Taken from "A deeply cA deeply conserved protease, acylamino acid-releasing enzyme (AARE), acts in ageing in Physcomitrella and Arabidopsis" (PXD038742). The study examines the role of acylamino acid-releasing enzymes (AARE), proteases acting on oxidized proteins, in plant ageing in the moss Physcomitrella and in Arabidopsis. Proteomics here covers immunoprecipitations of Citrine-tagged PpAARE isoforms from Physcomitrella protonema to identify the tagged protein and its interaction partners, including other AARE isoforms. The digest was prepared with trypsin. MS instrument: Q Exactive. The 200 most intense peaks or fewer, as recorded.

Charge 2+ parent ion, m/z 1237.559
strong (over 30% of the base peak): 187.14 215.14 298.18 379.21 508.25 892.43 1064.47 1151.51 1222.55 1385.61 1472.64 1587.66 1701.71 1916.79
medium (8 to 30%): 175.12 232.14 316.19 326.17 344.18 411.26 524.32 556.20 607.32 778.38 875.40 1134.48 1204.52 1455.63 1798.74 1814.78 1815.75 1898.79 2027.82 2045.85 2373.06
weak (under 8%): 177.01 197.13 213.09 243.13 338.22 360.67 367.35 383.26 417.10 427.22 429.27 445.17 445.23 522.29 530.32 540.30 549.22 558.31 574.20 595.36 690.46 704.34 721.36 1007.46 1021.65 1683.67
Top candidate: TLTLETNNDSYASGDNGNVEFGR
Match probability: 99%
Elemental formula: C102H156N30O42 | Explained intensity: 89% | Bond coverage: 22 of 22 | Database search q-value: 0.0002 | Protein match: Alkaline/neutral invertase (LOC112280000, A0A2K1KW15) | Position in protein: 11-33 | Stretches of unproven order: none
Peaks accounted for:
mz,ion
175.12,y1
232.14,y2
379.21,y3
508.25,y4
607.32,y5
721.36,y6
778.38,y7
892.43,y8
1007.46,y9
1064.47,y10
1151.51,y11
1222.55,y12
1385.61,y13
1472.64,y14
1587.66,y15
1701.71,y16
1815.75,y17
1916.79,y18
2045.85,y19
2373.06,y22
215.14,b2
316.19,b3
429.27,b4
558.31,b5
704.34,y6-NH3
875.40,y8-NH3
1134.48,y11-NH3
1798.74,y17-NH3
1898.79,y18-H2O
2027.82,y19-H2O
197.13,b2-H2O
298.18,b3-H2O
411.26,b4-H2O
540.30,b5-H2O
187.14,a2
530.32,a5
243.13,int LE
326.17,int TLE-H2O
344.18,int TLE
445.17,int TNND
445.23,int TLET